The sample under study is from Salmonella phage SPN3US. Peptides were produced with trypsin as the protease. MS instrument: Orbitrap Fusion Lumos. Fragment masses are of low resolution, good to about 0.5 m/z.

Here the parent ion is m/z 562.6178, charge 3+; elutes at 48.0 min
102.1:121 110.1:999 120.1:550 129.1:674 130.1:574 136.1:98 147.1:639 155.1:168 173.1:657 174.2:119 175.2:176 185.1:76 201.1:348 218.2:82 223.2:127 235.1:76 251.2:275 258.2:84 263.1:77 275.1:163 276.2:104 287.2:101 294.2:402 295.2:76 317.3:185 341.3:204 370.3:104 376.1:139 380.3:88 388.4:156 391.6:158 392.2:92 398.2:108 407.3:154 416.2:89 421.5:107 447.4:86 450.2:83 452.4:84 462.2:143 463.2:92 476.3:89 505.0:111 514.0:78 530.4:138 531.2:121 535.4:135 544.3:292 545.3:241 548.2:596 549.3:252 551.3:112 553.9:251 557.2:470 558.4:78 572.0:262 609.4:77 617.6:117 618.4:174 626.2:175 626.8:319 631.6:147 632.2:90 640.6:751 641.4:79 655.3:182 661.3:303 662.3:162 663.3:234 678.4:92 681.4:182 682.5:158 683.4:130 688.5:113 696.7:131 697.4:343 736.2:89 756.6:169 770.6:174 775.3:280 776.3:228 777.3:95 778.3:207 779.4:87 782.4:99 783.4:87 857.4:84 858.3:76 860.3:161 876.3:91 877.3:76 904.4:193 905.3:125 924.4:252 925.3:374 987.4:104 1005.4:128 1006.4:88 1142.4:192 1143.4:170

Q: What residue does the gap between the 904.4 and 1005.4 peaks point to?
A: The step is 101.0; threonine (T) has residue mass 101.0 and matches it.

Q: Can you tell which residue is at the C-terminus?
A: The residue is lysine (K).

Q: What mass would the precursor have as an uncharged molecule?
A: Computed: 1684.832 Da. Method: (m/z − 1.00728) × 3.

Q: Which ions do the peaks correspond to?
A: y1 at 147.1, y2 at 294.2, y3 at 407.3, y4 at 544.3, y5 at 681.4, y5++ at 341.3, y6 at 782.4, y6++ at 392.2, b4 at 548.2, b5 at 661.3, b6 at 775.3, b6++ at 388.4, b7 at 904.4, b8 at 1005.4, b9++ at 572.0, b10++ at 640.6, b12++ at 770.6, y1-H2O at 129.1, b2-NH3 at 287.2, immonium H at 110.1, immonium F at 120.1, b4 13C at 549.3, b5 13C at 662.3, b7 13C at 905.3, b8 13C at 1006.4

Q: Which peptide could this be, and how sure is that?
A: FREDLNETHHLFK (99%)

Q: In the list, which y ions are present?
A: y1, y2, y3, y4, y5 and y6.

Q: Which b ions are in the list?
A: b4, b5, b6, b7, b8, b9, b10 and b12.